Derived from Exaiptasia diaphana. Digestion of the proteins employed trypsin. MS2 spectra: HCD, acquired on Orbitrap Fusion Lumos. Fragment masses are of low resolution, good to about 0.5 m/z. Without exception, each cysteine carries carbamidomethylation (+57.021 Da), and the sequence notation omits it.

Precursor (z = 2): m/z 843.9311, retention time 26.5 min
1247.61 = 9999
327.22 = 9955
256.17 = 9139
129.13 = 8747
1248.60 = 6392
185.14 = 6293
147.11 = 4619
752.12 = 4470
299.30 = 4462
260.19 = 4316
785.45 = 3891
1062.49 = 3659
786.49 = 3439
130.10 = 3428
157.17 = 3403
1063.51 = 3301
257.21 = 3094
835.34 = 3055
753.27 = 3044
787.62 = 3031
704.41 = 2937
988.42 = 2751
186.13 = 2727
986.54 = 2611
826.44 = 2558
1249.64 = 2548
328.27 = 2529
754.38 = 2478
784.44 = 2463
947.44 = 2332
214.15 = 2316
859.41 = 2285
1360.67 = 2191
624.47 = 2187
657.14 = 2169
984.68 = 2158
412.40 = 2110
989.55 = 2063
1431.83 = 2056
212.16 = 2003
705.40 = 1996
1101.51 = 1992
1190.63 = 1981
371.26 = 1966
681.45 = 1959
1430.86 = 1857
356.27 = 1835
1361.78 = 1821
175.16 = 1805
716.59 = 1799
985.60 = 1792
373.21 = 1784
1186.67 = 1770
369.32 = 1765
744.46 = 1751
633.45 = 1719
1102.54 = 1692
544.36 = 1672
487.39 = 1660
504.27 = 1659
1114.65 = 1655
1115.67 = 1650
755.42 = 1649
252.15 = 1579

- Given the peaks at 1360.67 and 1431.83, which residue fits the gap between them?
  The peaks are 71.16 apart, matching alanine (A) with residue mass 71.04.

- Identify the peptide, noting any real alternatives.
  IAAAIGKDQDAEDEIK [firm, 99%]

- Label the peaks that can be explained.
  - y1, 147.11
- y2, 260.19
- y4, 504.27
- y5, 633.45
- y6, 704.41
- y8, 947.44
- y9, 1062.49
- y10, 1190.63
- y11, 1247.61
- y11++, 624.47
- y12, 1360.67
- y13, 1431.83
- y13++, 716.59
- y14++, 752.12
- b2, 185.14
- b3, 256.17
- b4, 327.22
- y1-H2O, 129.13
- y3-H2O, 371.26
- a2, 157.17
- a5, 412.40
- precursor-H2O++, 835.34
- y11 isotope, 1248.60
- y12 isotope, 1361.78

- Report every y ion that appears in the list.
  y1, y2, y4, y5, y6, y8, y9, y10, y11, y12, y13 and y14.